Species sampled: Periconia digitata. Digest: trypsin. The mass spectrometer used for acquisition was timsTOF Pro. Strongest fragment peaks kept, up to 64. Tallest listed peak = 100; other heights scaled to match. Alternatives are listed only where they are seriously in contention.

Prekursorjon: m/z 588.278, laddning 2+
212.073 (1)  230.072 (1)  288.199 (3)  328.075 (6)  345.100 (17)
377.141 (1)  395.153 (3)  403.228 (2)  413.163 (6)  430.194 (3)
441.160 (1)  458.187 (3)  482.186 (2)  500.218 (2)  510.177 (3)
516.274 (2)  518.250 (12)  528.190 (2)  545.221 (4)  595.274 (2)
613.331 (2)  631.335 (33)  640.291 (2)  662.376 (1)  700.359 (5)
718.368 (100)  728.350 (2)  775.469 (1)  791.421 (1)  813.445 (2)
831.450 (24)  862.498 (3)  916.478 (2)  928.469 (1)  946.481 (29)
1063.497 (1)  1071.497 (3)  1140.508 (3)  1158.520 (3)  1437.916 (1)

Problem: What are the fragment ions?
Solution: 288.20 -> y2, 403.23 -> y3, 518.25 -> y4, 631.34 -> y5, 718.37 -> y6, 831.45 -> y7, 946.48 -> y8, 230.07 -> b2, 345.10 -> b3, 458.19 -> b4, 545.22 -> b5, 613.33 -> y5-H2O, 700.36 -> y6-H2O, 813.45 -> y7-H2O, 928.47 -> y8-H2O, 328.08 -> b3-NH3, 441.16 -> b4-NH3, 528.19 -> b5-NH3, 640.29 -> b6-H2O

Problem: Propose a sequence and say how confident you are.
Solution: DNDLSLDDLR [99%]

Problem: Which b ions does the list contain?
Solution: b2, b3, b4 and b5.

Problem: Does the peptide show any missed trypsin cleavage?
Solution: Zero missed sites.